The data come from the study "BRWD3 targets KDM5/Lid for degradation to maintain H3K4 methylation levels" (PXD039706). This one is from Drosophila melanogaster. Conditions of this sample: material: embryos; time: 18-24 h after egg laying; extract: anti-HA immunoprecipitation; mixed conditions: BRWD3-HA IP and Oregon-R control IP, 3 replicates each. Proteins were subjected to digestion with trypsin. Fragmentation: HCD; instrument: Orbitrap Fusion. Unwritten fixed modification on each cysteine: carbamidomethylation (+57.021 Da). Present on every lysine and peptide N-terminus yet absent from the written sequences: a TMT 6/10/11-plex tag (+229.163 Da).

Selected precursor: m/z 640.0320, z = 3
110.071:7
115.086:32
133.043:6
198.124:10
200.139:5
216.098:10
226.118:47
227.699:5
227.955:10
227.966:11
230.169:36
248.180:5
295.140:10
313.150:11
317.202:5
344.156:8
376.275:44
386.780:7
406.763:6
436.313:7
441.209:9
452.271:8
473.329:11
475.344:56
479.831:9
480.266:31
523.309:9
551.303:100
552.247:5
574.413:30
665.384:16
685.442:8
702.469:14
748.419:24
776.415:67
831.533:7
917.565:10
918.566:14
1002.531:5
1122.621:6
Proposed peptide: SYAPQPQSQQVVK
Match probability: 0.99
Mods: only the fixed ones; Elemental formula: C80[13C]8H142N20[15N]2O25; Theoretical neutral mass: 1917.0726 Da; Error: +0.8 ppm; Explained intensity: 75%; Cleavages seen: 10 of 12; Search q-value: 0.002; Protein match: LD43171p (Dmel\CG32564, Q8IR01); Protein positions: 314-326; Organism: Drosophila melanogaster; Neutral mass: 1917.074 Da; Specificity: one end was not made by the enzyme
Ion assignments:
internal PQ-28	198.124
internal QS	216.098
internal PQ	226.118
whole tag	230.169
internal PQS-18	295.140
internal PQS	313.150
b1	317.202
internal QSQ	344.156
y1	376.275
internal QPQS	441.209
a2	452.271
y2	475.344
b2	480.266
y7^2	523.309
b3	551.303
y3	574.413
y4-17	685.442
y4	702.469
a5	748.419
b5	776.415
y6	917.565